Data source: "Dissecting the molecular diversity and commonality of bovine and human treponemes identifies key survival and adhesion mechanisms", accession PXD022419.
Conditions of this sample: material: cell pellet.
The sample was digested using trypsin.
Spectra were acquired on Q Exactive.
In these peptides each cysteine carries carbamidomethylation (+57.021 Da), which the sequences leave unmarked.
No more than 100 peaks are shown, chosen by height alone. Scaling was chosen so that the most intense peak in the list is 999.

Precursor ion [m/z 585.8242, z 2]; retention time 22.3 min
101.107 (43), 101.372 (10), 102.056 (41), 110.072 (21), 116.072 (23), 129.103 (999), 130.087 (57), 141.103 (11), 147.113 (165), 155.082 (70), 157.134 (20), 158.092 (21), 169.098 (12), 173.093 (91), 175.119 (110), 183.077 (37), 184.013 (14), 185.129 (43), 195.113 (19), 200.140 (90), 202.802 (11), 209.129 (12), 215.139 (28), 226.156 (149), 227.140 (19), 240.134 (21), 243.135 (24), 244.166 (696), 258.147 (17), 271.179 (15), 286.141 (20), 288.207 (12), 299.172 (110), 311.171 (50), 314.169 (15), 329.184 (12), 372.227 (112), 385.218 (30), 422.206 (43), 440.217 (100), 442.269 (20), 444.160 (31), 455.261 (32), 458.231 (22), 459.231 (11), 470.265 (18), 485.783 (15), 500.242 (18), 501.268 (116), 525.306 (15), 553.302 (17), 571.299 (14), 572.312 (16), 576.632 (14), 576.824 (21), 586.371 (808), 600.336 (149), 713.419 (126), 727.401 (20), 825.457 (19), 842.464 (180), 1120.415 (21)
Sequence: EAKELVEGAPK (high)
Modifications: none
Calculated mass: 1169.6292 Da
Matched intensity: 68%
Bond coverage: 8 of 10
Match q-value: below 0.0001
Observed mass: 1169.634 Da
Stretches of unproven order: E1-A2, G8-A9
Marked peaks: 101.107 (imm K), 102.056 (a1), 129.103 (y1-H2O), 130.087 (y1-NH3), 141.103 (AP-CO internal), 147.113 (y1), 169.098 (AP internal), 173.093 (a2), 183.077 (b2-H2O), 200.140 (AK internal), 215.139 (EL-CO internal), 226.156 (y2-H2O), 227.140 (y2-NH3), 240.134 (KE-H2O internal), 243.135 (EL internal), 244.166 (y2), 258.147 (KE internal), 286.141 (VEG internal), 311.171 (b3-H2O), 329.184 (b3), 372.227 (y4), 440.217 (b4-H2O), 442.269 (AKEL internal), 458.231 (b4), 459.231 (b4 M+1), 485.783 (y9++), 501.268 (y5), 553.302 (b5-H2O), 600.336 (y6), 713.419 (y7), 842.464 (y8)